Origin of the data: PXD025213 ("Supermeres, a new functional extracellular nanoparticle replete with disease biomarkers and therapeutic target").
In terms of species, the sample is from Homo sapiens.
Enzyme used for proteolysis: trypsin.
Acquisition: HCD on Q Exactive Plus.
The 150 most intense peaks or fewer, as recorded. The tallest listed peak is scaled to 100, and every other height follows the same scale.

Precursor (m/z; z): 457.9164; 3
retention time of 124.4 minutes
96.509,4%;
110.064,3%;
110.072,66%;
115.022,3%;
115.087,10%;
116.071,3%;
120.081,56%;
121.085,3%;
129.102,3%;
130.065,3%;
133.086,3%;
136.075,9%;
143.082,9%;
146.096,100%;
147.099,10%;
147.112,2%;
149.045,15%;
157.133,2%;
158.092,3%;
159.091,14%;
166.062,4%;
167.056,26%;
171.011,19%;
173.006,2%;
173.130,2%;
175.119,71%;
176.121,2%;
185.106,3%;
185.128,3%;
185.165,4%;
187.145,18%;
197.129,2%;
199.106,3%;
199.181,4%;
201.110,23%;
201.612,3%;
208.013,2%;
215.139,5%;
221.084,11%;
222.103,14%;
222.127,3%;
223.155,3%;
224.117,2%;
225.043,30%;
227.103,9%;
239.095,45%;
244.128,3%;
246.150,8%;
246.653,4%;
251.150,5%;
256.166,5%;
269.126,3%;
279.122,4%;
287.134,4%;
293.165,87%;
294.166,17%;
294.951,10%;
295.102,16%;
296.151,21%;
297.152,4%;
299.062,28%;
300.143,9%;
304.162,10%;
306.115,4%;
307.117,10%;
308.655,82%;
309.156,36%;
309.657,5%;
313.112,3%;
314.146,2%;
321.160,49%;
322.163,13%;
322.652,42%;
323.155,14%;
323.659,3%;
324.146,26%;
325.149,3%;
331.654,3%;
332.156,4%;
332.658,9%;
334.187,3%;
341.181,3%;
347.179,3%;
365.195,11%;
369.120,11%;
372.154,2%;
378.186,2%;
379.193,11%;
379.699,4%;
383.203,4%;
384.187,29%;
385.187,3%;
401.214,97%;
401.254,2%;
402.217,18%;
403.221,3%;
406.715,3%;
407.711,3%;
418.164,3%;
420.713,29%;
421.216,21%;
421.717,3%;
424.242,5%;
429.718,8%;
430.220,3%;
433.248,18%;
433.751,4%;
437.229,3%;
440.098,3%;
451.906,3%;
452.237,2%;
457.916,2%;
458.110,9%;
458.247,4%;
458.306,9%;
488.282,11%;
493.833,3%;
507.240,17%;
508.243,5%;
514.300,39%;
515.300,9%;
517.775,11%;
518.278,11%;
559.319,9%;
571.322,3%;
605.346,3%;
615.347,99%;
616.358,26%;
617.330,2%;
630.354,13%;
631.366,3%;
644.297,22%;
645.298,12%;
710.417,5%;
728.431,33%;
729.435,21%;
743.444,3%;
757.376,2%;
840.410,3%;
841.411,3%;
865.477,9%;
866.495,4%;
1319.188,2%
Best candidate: [Delta:H(2)C(2)]-FFWHLTLPER
Assignment confidence: high, 85%
Cleavages seen: 8 of 9 | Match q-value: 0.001 | Source protein: Caspase-6 (CASP6, P55212) | Organism: Homo sapiens | Neutral mass: 1370.727 Da
Ions assigned:
110.072 → Imm-H
120.081 → Imm-F
121.085 → Imm-F iso1
146.096 → a1
147.099 → a1 iso1
158.092 → y1-NH3
159.091 → Imm-W
175.119 → y1
176.121 → y1 iso1
187.145 → int LT-CO
197.129 → int LT-H2O
199.106 → int PE-CO
201.110 → y3++
201.612 → y3++ iso1
215.139 → int LT
223.155 → int HL-CO
227.103 → int PE
251.150 → int HL
287.134 → y2-NH3
293.165 → a2
294.166 → a2 iso1
296.151 → int WH-CO
297.152 → int WH-CO iso1
304.162 → y2
321.160 → b2
322.163 → b2 iso1
322.652 → b4++
323.155 → b4++ iso1
323.659 → b4++ iso2
324.146 → int WH
325.149 → int WH iso1
379.193 → b5++
383.203 → y3-H2O
384.187 → y3-NH3
385.187 → y3-NH3 iso1
401.214 → y3
402.217 → y3 iso1
403.221 → y3 iso2
420.713 → b6-H2O++
421.216 → b6-H2O++ iso1
421.717 → b6-H2O++ iso2
424.242 → y7-H2O++
429.718 → b6++
430.220 → b6++ iso1
433.248 → y7++
433.751 → y7++ iso1
437.229 → int WHL
451.906 → prec-H2O+++
452.237 → prec-H2O+++ iso1
507.240 → b3
508.243 → b3 iso1
514.300 → y4
515.300 → y4 iso1
517.775 → y8-NH3++
518.278 → y8-NH3++ iso1
615.347 → y5
644.297 → b4
645.298 → b4 iso1
710.417 → y6-H2O
728.431 → y6
729.435 → y6 iso1
757.376 → b5
840.410 → b6-H2O
841.411 → b6-H2O iso1